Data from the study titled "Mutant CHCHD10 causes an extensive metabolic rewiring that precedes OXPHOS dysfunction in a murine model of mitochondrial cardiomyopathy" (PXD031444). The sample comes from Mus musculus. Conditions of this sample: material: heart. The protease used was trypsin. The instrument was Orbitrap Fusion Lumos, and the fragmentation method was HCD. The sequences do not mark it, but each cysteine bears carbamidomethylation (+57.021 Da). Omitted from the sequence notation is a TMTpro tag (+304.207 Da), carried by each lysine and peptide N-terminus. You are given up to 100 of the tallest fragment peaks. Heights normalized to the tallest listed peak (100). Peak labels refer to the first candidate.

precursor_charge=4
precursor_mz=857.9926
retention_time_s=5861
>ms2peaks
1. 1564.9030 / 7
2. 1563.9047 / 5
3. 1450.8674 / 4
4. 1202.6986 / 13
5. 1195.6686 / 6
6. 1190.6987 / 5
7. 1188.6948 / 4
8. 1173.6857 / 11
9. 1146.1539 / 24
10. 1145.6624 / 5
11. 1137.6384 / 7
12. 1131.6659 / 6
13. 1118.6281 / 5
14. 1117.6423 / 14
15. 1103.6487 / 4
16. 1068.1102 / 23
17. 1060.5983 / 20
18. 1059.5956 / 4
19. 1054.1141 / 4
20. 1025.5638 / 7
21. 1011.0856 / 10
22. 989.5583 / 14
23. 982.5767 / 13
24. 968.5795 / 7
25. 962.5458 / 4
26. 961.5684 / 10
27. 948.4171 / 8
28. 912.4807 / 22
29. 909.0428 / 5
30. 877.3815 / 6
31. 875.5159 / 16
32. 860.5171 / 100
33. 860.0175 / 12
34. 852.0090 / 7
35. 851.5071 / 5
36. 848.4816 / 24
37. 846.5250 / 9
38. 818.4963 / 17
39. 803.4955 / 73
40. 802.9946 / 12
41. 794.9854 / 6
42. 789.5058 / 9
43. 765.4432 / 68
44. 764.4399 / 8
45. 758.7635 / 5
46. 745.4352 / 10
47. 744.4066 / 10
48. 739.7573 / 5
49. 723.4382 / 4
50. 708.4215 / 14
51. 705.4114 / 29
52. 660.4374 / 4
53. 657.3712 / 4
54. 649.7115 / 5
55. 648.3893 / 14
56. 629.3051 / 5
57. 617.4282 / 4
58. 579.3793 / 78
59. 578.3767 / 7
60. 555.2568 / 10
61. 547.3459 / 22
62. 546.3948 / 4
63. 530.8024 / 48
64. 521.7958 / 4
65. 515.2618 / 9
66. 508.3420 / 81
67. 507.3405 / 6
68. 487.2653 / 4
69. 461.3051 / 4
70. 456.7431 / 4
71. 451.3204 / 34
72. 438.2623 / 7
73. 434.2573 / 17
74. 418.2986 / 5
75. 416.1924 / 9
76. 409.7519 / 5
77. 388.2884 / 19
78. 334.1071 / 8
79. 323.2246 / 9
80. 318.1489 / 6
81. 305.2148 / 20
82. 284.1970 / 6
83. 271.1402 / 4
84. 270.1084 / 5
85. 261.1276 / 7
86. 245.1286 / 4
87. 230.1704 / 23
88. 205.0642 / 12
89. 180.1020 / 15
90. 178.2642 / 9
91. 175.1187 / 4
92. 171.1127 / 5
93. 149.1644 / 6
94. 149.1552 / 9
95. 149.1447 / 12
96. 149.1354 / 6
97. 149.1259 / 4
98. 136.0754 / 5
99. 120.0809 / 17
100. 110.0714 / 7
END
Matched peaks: imm(F) = 120.0809 | internal-GL = 171.1127 | internal-M(ox)G = 205.0642 | internal-PF = 245.1286 | internal-LM(ox) = 261.1276 | internal-GNV = 271.1402 | internal-GLL = 284.1970 | tag ion = 305.2148 | internal-LM(ox)G = 318.1489 | internal-M(ox)GE = 334.1071 | internal-NPFG = 416.1924 | b1+ = 434.2573 | y1+ = 451.3204 | y6++ = 456.7431 | y2+ = 508.3420 | internal-PFGNV = 515.2618 | internal-LK = 546.3948 | b2+ = 547.3459 | y3+ = 579.3793 | internal-ALK = 617.4282 | b3+ = 648.3893 | internal-LKN = 660.4374 | b4+ = 705.4114 | y4+ = 708.4215 | y5+ = 765.4432 | b10-NH3++ = 794.9854 | b10++ = 803.4955 | b5+ = 818.4963 | y6-CH4SO+ = 848.4816 | b11-H2O++ = 851.5071 | b11-NH3++ = 852.0090 | b11++ = 860.5171 | b6+ = 875.5159 | b12++ = 909.0428 | y6+ = 912.4807 | a7+ = 961.5684 | b13++ = 982.5767 | b7+ = 989.5583 | b14++ = 1011.0856 | y7+ = 1025.5638 | b15-NH3++ = 1059.5956 | b8+ = 1060.5983 | b15++ = 1068.1102 | b16++ = 1117.6423 | y9-CH4SO+ = 1131.6659 | b17-NH3++ = 1137.6384 | b17++ = 1146.1539 | b9+ = 1173.6857 | y9+ = 1195.6686 | b18++ = 1202.6986
Sequence: ELTGLGNALKNPFGNVGLLM(ox)GEAGK
How sure: firm, 99%
Modifications: oxidation on M20
Error: +2.7 ppm
Matched intensity: 70%
Bonds covered: 24 of 24
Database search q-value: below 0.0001
Source protein: Very long-chain specific acyl-CoA dehydrogenase, mitochondrial (Acadvl, P50544)
Species: Mus musculus
Observed mass: 3427.941 Da